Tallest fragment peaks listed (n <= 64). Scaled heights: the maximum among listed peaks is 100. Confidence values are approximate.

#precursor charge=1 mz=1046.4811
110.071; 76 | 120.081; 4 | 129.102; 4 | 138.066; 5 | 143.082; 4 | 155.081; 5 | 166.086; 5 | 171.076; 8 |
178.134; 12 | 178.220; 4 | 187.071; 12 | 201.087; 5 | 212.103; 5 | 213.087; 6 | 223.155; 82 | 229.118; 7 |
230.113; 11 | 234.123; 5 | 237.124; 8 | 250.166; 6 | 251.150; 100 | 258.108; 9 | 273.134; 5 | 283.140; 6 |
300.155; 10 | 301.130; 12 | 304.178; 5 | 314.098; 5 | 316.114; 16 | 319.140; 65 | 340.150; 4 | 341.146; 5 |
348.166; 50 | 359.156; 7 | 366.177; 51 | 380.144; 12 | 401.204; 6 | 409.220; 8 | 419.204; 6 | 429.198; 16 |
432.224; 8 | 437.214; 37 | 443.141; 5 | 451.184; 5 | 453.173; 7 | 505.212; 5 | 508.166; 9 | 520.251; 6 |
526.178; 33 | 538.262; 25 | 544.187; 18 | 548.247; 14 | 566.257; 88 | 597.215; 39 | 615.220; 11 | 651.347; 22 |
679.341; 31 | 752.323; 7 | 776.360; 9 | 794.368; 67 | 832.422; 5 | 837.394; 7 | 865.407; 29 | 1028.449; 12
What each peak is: immonium H 110.071; int(DA) 187.071; int(AE) 201.087; a2 223.155; int(LD) 229.118; b2 251.150; int(LDA) 300.155; int(DAE) 316.114; b3 366.177; a4 409.220; b4-H2O 419.204; int(LDAE) 429.198; b4 437.214; a5 538.262; b5-H2O 548.247; b5 566.257; a6 651.347; b6 679.341; b7-H2O 776.360; b7 794.368; b8 865.407
Top hit: HLDAELDAY
Conf.: very strong, 99%
Alternative assignments: none
Precursor mass error: +2.1 ppm
Matched intensity: 61%
Backbone bonds with an ion: 7 of 8
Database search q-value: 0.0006
Source protein: Chromatin target of PRMT1 protein (CHTOP, Q9Y3Y2)
Position in protein: 230-238
Precursor neutral mass: 1045.474 Da

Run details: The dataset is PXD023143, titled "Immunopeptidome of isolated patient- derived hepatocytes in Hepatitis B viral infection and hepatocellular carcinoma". Taxon: Homo sapiens. Recorded for this sample: extract: HLA-I bound peptides (immunoprecipitation). The analysis was done without digesting the sample with a protease. Fragmentation: HCD; instrument: Orbitrap Fusion Lumos.